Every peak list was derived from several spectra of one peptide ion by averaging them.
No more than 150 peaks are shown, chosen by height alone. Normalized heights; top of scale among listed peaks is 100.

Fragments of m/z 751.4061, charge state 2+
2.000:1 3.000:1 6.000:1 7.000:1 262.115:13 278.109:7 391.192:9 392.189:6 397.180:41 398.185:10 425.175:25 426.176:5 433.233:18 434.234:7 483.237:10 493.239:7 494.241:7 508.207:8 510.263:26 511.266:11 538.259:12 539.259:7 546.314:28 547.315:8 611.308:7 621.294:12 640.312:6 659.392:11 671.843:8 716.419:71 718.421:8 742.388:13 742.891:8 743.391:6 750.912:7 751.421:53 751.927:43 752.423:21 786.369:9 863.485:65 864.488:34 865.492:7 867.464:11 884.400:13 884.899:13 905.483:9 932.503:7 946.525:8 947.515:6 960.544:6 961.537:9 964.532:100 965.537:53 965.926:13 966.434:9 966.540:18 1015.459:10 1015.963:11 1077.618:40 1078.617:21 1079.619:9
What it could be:
1) FGGYLTFGILNATK (99%)
Modifications: none; Chemical formula: C72H108N16O19; Monoisotopic mass: 1500.7977 Da; Share of listed intensity explained: 70%
Peak annotations: 433.23: y4; 546.31: y5 +L; 659.39: y6 +I; 716.42: y7 +G; 863.49: y8 +F; 964.53: y9 +T; 1077.62: y10 +L; 262.12: b3 +FGG; 425.18: b4 +Y; 538.26: b5 +L; 786.37: b7 +TF; 946.53: y9-H2O; 947.52: y9-NH3; 621.29: b6-H2O; 397.18: a4; 510.26: a5; 742.39: prec-H2O 2+; 278.11: int(GGY); 391.19: int(GGYL); 398.19: a4 isotope; 426.18: b4 isotope; 434.23: y4 isotope; 511.27: a5 isotope; 539.26: b5 isotope; 547.32: y5 isotope; 742.89: prec-H2O 2+ isotope; 743.39: prec-H2O 2+ 2nd isotope; 864.49: y8 isotope; 865.49: y8 2nd isotope; 965.54: y9 isotope; 966.54: y9 2nd isotope; 1078.62: y10 isotope; 1079.62: y10 2nd isotope

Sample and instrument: Source organism: Zea mays. For these spectra the fragmentation method was CID.